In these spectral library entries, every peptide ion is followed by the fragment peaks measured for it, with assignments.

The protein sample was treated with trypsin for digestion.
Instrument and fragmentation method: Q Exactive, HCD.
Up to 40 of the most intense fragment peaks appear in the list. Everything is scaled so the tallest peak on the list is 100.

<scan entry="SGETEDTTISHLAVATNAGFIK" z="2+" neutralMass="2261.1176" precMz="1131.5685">
<mz_array>231.098 233.132 260.197 274.103 338.182 346.124 357.140 375.150 407.265 464.287 486.183 504.194 535.324 601.211 619.220 649.367 720.268 748.355 750.415 785.294 803.305 821.451 916.389 920.519 972.981 991.557 1104.642 1122.564 1123.062 1140.480 1158.491 1241.701 1271.575 1328.733 1342.613 1441.680 1441.824 1512.717 1542.864 2003.938</mz_array>
<intensity_array>21 13 48 27 15 19 16 19 23 45 19 15 26 14 20 26 15 18 37 27 30 76 19 39 20 80 47 19 30 24 25 45 41 100 42 40 20 20 20 13</intensity_array>
<label>"ET internal" "" "y2" "b3" "ISH internal" "TED internal" "b4-H2O" "b4" "y3" "y4" "b5-H2O" "b5" "y5" "b6-H2O" "b6" "y6" "b7" "" "y7" "" "b8-H2O" "y8" "b9-H2O" "y9" "" "y10" "y11" "parent-H2O²⁺" "parent-NH3²⁺" "b11-H2O" "b11" "y12" "b12" "y13" "b13" "b14" "y14" "b15" "y15" ""</label>
</scan>
P(correct): 0.99